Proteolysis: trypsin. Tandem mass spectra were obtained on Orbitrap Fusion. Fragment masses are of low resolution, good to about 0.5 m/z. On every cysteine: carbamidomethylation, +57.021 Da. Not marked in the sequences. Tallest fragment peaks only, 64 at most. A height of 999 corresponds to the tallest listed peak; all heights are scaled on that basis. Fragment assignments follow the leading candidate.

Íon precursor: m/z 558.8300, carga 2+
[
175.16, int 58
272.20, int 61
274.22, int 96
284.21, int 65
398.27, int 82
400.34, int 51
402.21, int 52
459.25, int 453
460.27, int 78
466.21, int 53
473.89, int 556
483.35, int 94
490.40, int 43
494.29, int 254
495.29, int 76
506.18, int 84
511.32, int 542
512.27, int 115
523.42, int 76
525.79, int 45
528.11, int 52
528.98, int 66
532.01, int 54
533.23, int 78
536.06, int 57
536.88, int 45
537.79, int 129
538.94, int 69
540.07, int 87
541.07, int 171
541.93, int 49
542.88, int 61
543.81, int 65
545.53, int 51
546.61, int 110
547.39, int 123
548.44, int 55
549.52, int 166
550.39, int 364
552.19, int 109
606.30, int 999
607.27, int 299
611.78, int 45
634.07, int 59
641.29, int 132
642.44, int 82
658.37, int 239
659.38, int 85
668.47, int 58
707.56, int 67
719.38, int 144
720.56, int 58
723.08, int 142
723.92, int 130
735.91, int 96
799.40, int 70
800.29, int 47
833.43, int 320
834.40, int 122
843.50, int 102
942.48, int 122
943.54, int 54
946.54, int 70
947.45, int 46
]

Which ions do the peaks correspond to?
175.16	y1
274.22	y2
284.21	b3
398.27	b4
402.21	y3
459.25	y4
460.27	y4 isotope
473.89	y8^2
483.35	a5
494.29	b5-NH3
495.29	b5-NH3 isotope
511.32	b5
512.27	b5 isotope
606.30	y5
607.27	y5 isotope
641.29	b6-NH3
658.37	b6
659.38	b6 isotope
719.38	y6
720.56	y6 isotope
833.43	y7
834.40	y7 isotope
843.50	b8
942.48	b9
943.54	b9 isotope
946.54	y8
947.45	y8 isotope

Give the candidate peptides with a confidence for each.
GIINIFGQVR
Estimated probability: 0.99
Other candidates: none found

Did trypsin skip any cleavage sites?
No missed sites.